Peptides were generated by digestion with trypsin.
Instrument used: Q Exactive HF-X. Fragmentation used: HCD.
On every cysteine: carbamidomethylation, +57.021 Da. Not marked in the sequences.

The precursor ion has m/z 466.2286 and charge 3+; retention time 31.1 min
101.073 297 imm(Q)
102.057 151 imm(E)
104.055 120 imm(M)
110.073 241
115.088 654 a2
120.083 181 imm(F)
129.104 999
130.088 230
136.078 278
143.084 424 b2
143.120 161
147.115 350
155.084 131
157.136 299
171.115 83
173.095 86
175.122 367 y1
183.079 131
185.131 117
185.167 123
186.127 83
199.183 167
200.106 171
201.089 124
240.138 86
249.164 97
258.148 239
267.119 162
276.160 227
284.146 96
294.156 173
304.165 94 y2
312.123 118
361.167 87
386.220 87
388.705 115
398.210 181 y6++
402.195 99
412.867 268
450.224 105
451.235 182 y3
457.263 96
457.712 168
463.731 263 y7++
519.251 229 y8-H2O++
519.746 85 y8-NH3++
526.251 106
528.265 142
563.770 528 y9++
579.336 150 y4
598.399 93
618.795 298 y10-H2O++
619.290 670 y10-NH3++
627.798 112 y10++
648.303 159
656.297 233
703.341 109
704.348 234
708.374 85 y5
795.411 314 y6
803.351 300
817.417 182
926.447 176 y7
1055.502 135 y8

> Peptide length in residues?
12 residues long.

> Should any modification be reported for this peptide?
No, nothing to report.

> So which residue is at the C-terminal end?
Arginine, i.e. R.

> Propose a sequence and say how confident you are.
AAQAEMSEKFER
Assignment confidence: 99%

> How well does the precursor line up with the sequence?
Expected m/z 466.2224; deviation +13.4 ppm.